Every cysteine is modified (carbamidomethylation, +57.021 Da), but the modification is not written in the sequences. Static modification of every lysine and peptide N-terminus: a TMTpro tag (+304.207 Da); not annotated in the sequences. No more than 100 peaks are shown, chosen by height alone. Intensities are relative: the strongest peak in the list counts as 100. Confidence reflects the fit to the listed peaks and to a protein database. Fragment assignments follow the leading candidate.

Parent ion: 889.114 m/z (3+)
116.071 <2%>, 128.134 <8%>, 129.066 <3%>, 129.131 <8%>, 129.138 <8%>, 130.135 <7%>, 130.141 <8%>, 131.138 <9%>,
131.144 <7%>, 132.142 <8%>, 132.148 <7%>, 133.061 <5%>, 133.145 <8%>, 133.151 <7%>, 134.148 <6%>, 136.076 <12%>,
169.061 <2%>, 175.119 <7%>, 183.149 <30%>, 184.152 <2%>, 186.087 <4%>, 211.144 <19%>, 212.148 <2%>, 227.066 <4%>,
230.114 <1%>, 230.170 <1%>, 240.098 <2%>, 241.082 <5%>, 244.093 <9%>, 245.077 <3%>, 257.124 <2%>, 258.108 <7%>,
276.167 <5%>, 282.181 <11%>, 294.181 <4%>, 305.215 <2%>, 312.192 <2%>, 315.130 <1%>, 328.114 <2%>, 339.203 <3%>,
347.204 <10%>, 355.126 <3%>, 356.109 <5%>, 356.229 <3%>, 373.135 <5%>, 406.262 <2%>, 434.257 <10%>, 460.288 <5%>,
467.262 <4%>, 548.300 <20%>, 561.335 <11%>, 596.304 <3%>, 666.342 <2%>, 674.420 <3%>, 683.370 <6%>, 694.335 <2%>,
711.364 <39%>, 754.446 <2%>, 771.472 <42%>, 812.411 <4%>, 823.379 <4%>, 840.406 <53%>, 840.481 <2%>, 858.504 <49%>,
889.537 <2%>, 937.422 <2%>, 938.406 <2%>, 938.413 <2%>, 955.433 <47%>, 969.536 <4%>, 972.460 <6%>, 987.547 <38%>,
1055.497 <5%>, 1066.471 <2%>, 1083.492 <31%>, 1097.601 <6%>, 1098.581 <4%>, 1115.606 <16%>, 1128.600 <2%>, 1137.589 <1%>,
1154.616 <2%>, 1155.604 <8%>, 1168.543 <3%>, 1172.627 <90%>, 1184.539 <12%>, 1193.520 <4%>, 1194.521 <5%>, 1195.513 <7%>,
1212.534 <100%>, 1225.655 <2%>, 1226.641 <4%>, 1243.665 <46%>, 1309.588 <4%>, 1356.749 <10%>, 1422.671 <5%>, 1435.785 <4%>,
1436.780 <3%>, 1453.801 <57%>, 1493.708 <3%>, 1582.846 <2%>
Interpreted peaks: 175.119 y1; 276.167 y2; 347.204 y3; 460.288 y4; 561.335 y5; 674.420 y6; 771.472 y7; 858.504 y8; 987.547 y9; 1115.606 y10; 1172.627 y11; 1243.665 y12; 1356.749 y13; 1453.801 y14; 1582.846 y15; 434.257 b1; 548.300 b2; 711.364 b3; 840.406 b4; 955.433 b5; 1083.492 b6; 1212.534 b7; 1309.588 b8; 1422.671 b9; 1493.708 b10; 754.446 y7-NH3; 969.536 y9-H2O; 1097.601 y10-H2O; 1098.581 y10-NH3; 1154.616 y11-H2O; 1155.604 y11-NH3; 1225.655 y12-H2O; 1226.641 y12-NH3; 1435.785 y14-H2O; 694.335 b3-NH3; 823.379 b4-NH3; 937.422 b5-H2O; 938.406 b5-NH3; 1066.471 b6-NH3; 1194.521 b7-H2O; 1195.513 b7-NH3; 406.262 a1; 683.370 a3; 812.411 a4; 1055.497 a6; 1184.539 a7; 129.066 int AG; 183.149 int PL-CO; 186.087 int GQ; 211.144 int PL; 227.066 int ED-H2O; 230.114 int QE-CO; 240.098 int QE-H2O; 244.093 int DQ; 245.077 int ED; 257.124 int AGQ; 258.108 int QE; 282.181 int PLA; 294.181 int PIT-H2O; 312.192 int PIT; 315.130 int GQE; 339.203 int PLAG; 355.126 int EDQ-H2O; 373.135 int EDQ; 467.262 int PLAGQ; 596.304 int PLAGQE; 136.076 Y immonium; 305.215 whole tag; 128.134 reporter; 129.131 reporter; 129.138 reporter; 130.135 reporter; 130.141 reporter; 131.138 reporter; 131.144 reporter; 132.142 reporter; 132.148 reporter; 133.145 reporter; 133.151 reporter; 134.148 reporter; 184.152 int PL-CO isotope; 212.148 int PL isotope; 1436.780 y14-H2O isotope
Interpretation: ENYEDQEPLAGQESPITLATR
Posterior probability: 99%
Lower-ranked matches: none
Elemental formula: C108[13C]7H182N28[15N]2O42; Calculated monoisotopic mass: 2664.3203 Da; Intensity explained: 96%; Bond coverage: 20 of 20; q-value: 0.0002; Source protein: Tankyrase 1 binding protein 1 (Tnks1bp1, D3ZF26); Organism: Rattus norvegicus; Neutral mass: 2664.320 Da; Order not shown by the fragments: none

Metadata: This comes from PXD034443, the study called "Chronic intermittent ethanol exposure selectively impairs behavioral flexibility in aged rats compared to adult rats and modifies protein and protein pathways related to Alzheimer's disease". Derived from Rattus norvegicus. Sample details: material: hippocampus; time: aged (70 weeks old at start); tmt mix: ethanol gavage and water gavage rats; fraction: 9. The proteins were cleaved with trypsin. The experiment used Q Exactive HF as its mass spectrometer.